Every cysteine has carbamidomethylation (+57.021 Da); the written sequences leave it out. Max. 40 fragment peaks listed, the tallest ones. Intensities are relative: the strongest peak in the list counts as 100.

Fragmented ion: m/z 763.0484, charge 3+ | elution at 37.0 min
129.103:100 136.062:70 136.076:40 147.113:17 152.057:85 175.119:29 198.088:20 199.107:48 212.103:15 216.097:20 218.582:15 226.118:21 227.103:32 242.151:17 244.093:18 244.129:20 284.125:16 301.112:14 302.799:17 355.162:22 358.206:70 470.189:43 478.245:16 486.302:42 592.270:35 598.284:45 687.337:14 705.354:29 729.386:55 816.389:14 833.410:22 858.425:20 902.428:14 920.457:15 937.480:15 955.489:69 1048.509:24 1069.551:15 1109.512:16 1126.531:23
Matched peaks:
129.103: y1-H2O
136.076: imm(Y)
147.113: y1
198.088: internal-QS-H2O
199.107: internal-PE-CO
212.103: internal-NP
216.097: internal-QS
226.118: b2-NH3
227.103: internal-PE
242.151: internal-LQ
244.093: internal-NE
244.129: y2-NH3
284.125: internal-PEG
301.112: internal-NEG
355.162: b3-NH3
358.206: y3
470.189: internal-PEGAD
478.245: y9++
486.302: y4
592.270: b5
598.284: internal-PEGADK
687.337: b6-H2O
705.354: b6
729.386: y7
816.389: b7-NH3
833.410: b7
858.425: y8
902.428: b8-H2O
920.457: b8
937.480: y9-H2O
955.489: y9
1048.509: b9
1109.512: y11-NH3
1126.531: y11
Match: KNEGYLQSQLGNPEGADKPNK
ID confidence: very high, 99%
PTMs: none
Precursor error: -0.3 ppm
Intensity explained: 81%
Bonds covered: 12 of 20
Protein: Fructose-bisphosphate aldolase (fbaA, B4EUH9)
Protein positions: 306-326
Species: Proteus mirabilis
Precursor neutral mass: 2286.123 Da

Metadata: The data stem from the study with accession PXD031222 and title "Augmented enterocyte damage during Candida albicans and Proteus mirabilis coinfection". Organisms in this study: Candida albicans and Proteus mirabilis HI4320. Sample details: strain: HI4320; medium: KBM cell culture medium; treatment: none (unconditioned medium); time: 5 h. The peptides come from proteins digested with trypsin. Mass spectrometer used: Q Exactive HF.